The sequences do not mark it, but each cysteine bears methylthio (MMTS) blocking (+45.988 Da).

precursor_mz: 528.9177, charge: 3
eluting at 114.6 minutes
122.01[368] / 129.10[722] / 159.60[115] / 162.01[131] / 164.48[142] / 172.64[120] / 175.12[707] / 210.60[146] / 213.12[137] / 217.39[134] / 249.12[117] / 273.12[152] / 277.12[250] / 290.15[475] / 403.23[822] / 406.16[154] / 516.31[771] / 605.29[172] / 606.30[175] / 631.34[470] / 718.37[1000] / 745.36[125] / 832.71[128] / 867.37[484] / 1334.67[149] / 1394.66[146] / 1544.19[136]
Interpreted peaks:
  175.12 y1 +R
  290.15 y2 +D
  403.23 y3 +L
  516.31 y4 +L
  631.34 y5 +D
  605.29 b5
  718.37 b6 +L
  867.37 b7 +C
  273.12 y2-NH3
  249.12 internal FE-CO
  277.12 internal FE
  406.16 internal FEE
Best candidate: AKFEELCSDLLDR
Estimated confidence: 95%
Runners-up: none found
Modified residues: only the fixed ones
Calculated monoisotopic mass: 1583.7324 Da
Intensity explained: 66%
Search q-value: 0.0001
Order not fixed by the main ion series: A1-E5

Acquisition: The sample originates from Marchantia polymorpha. The peptides result from digestion with trypsin. Mass spectrometer: Orbitrap Exploris 480. Fragmentation method: HCD.